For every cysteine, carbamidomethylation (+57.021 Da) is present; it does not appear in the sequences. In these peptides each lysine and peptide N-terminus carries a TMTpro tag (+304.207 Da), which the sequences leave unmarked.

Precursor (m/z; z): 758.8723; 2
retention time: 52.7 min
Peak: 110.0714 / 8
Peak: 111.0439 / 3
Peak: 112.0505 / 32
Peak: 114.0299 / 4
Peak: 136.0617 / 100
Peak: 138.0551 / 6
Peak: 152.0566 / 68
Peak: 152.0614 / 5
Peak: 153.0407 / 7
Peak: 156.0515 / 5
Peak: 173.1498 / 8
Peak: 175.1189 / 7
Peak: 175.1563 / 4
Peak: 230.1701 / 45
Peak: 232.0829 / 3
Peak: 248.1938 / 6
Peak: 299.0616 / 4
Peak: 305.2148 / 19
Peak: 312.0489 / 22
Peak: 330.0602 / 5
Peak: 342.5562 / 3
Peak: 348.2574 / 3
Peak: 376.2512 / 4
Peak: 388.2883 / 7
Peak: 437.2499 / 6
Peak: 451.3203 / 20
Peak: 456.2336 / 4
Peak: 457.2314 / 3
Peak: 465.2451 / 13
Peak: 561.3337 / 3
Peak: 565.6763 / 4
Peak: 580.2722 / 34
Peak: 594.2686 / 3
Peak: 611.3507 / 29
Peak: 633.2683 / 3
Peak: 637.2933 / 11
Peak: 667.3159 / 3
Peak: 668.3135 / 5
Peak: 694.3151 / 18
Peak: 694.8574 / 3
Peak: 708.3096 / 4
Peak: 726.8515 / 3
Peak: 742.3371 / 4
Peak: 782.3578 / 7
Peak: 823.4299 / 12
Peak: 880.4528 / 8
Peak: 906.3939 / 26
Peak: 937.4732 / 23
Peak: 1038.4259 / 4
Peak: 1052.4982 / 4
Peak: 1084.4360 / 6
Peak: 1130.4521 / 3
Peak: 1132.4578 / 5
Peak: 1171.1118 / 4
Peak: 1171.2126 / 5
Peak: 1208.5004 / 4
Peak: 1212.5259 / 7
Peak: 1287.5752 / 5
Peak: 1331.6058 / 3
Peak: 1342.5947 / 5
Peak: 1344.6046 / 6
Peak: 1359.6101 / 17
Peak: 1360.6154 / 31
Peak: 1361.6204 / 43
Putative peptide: CDGGPDCK (0.99)
Chemical formula: C49[13C]14H103N13[15N]4O21S2; Calculated mass: 1515.7307 Da; Mass error: -0.4 ppm; Bond coverage: 6 of 7; Source protein: Low-density lipoprotein receptor (LDLR, P01130); Residues: 216-223; Protein's organism: Homo sapiens; Residues whose order the peaks leave open: P5-D6
Peaks accounted for:
ion	m/z
tag ion	305.2148
a(1)	437.2499
y(1)	451.3203
b(1)	465.2451
b(2)	580.2722
y(2)	611.3507
b(3)	637.2933
b(4)	694.3151
y(4)	823.4299
y(5)	880.4528
b(6)	906.3939
y(6)	937.4732
y(7)	1052.4982

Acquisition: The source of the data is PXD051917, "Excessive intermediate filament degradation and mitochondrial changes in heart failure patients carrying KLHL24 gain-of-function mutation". The biological material was derived from Homo sapiens. Protein cleavage by trypsin. Instrument used: Orbitrap Exploris 480. Fragmentation used: HCD.